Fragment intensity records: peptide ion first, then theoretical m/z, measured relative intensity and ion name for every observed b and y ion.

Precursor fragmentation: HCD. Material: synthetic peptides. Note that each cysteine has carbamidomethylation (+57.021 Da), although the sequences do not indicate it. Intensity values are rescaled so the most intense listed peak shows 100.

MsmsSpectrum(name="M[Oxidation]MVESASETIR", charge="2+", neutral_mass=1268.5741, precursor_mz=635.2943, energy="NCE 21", mzs=[892.437,378.152,991.505,279.083,763.394,507.194,605.325,676.362,518.293,389.251,175.119,594.226,1122.546,665.263,496.256,881.338,752.295,288.203], intensities=[100,66,61,50,44,23,20,17,6,5,5,4,4,4,3,2,2,2], ann=["y8","b3","y9","b2","y7","b4","y5","y6","y4","y3","y1","b5","y10","b6","y9++","b8","b7","y2"])

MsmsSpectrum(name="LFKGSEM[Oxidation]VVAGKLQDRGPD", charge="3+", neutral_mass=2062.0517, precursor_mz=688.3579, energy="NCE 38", mzs=[1056.543,800.390,985.506,687.306,444.220,1155.612,559.247,809.386,809.399,837.909,928.485,1254.680,528.775,901.957,405.197,261.160,493.257,231.098,908.455,578.309,662.351,288.119,464.746,627.844,446.276,701.361,533.308,765.883,389.255,400.698,134.045,331.679,975.491,454.731], intensities=[100,79,73,49,48,43,23,17,17,15,14,14,13,12,12,12,11,11,9,9,9,7,7,5,4,4,2,2,2,2,2,1,1,1], ann=["y10","y7","y9","y6","y4","y11","y5","b7","y15++","y16++","y8","y12","y10++","y17++","b7++","b2","y9++","y2","b8","y11++","b6","y3","y8++","y12++","b4","y13++","b5","y14++","b3","y7++","y1","b6++","y18++","b8++"])

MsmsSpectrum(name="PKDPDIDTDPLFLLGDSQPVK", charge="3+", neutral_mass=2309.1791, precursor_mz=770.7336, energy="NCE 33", mzs=[730.373,843.457,343.234,956.541,147.113,1103.609,997.447,558.325,1207.584,226.155,1354.652,499.227,673.352,604.296,920.454,666.346,781.373,341.182,246.181,547.754], intensities=[100,66,49,38,28,24,24,20,17,15,13,12,11,11,10,9,9,8,7,6], ann=["y7","y8","y3","y9","y1","y10","b9","y5","b11","b2","b12","b9++","y6","b11++","b17++","b6","b7","b3","y2","b10++"])

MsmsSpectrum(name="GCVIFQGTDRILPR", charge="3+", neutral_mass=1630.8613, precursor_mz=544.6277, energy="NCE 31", mzs=[658.378,707.912,601.836,218.059,317.128,528.301,464.272,327.724,272.172,175.119,654.441,385.256,435.761], intensities=[100,75,63,31,15,11,8,6,6,4,2,1,1], ann=["y11++","y12++","y10++","b2","b3","y9++","y8++","y5++","y2","y1","y5","y3","y7++"])

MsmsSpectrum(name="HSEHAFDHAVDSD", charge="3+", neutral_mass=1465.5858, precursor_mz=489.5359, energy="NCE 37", mzs=[824.332,481.199,412.670,225.098,134.045,221.077,246.104,354.141,491.200,516.718,709.305,562.237,281.622,453.185,355.156,623.765,667.281,961.391], intensities=[100,99,63,61,60,42,39,33,27,26,20,18,10,8,6,4,2,1], ann=["b7","b8++","b7++","b2","y1","y2","b4++","b3","b4","b9++","b6","b5","b5++","y8++","b6++","b11++","b12++","b8"])

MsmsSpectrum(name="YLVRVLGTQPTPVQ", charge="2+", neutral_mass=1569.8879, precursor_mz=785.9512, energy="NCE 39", mzs=[147.076,343.198,1030.604,246.145,532.324,277.155,902.546,1228.705,744.477,631.393,801.498,541.298,444.245,376.223,1127.657,1294.748,1195.679,451.777], intensities=[100,81,42,34,24,21,15,14,13,11,9,8,6,5,2,1,1,1], ann=["y1","y3","b9","y2","b4","b2","b8","b11","b6","b5","b7","y5","y4","b3","b10","y12","y11","b8++"])

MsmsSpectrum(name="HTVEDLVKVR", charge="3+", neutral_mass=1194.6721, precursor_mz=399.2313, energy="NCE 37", mzs=[402.282,175.119,501.351,274.187,582.252,239.114,858.504,614.435,467.225,729.462,338.182,695.336,251.179,307.721,201.645,365.235,957.573,429.756,234.116], intensities=[100,91,71,62,58,51,24,21,19,17,15,5,5,3,3,2,2,1,1], ann=["y3","y1","y4","y2","b5","b2","y7","y5","b4","y6","b3","b6","y4++","y5++","y3++","y6++","y8","y7++","b4++"])